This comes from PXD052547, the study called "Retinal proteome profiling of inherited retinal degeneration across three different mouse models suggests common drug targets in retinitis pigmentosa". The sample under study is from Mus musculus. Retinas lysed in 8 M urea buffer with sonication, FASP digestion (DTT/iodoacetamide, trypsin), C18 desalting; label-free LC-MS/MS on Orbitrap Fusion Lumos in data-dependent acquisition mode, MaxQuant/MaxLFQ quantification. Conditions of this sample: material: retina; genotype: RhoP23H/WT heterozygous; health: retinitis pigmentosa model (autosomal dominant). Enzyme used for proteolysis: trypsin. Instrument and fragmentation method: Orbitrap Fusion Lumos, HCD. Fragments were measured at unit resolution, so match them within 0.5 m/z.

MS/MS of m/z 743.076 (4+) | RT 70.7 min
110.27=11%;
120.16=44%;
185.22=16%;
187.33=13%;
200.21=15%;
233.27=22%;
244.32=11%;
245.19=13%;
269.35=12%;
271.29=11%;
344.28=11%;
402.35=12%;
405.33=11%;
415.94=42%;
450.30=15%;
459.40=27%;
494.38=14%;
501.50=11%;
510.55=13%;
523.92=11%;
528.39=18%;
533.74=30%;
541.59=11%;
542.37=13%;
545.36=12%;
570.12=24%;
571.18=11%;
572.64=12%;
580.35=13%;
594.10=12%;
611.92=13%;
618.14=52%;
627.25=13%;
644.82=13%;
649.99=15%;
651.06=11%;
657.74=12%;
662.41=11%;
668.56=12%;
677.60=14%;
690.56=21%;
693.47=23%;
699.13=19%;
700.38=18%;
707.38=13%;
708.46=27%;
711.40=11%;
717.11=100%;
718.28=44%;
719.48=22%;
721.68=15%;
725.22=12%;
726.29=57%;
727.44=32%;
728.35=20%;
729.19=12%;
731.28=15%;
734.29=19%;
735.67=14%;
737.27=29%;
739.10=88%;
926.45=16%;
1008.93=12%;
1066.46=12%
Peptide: HGMDEFISSNPC[Carbamidomethyl]N[Deamidated]FDHASLFEMVQR
How sure: long shot
Alternative assignments: HGMDEFISSNPC[Carbamidomethyl]NFDHASLFEMVQR as its M+1 isotope, long shot
Deamidation and a 13C precursor both add about 1 Da.
Peak annotations (top candidate):
110.27=11% (?);
120.16=44% (imm. F);
185.22=16% (?);
187.33=13% (?);
200.21=15% (?);
233.27=22% (?);
244.32=11% (?);
245.19=13% (?);
269.35=12% (?);
271.29=11% (?);
344.28=11% (?);
402.35=12% (y3);
405.33=11% (y6^2);
415.94=42% (b7^2);
450.30=15% (?);
459.40=27% (b8^2);
494.38=14% (?);
501.50=11% (?);
510.55=13% (?);
523.92=11% (?);
528.39=18% (?);
533.74=30% (?);
541.59=11% (?);
542.37=13% (?);
545.36=12% (?);
570.12=24% (b5);
571.18=11% (b5 isotope);
572.64=12% (?);
580.35=13% (?);
594.10=12% (?);
611.92=13% (?);
618.14=52% (y15^3);
627.25=13% (?);
644.82=13% (?);
649.99=15% (?);
651.06=11% (?);
657.74=12% (?);
662.41=11% (y5);
668.56=12% (?);
677.60=14% (?);
690.56=21% (?);
693.47=23% (?);
699.13=19% (b6-18);
700.38=18% (?);
707.38=13% (?);
708.46=27% (?);
711.40=11% (?);
717.11=100% (b6);
718.28=44% (b6 isotope);
719.48=22% (?);
721.68=15% (?);
725.22=12% (?);
726.29=57% (?);
727.44=32% (?);
728.35=20% (?);
729.19=12% (?);
731.28=15% (?);
734.29=19% (?);
735.67=14% (?);
737.27=29% (?);
739.10=88% (?);
926.45=16% (y15^2);
1008.93=12% (?);
1066.46=12% (?)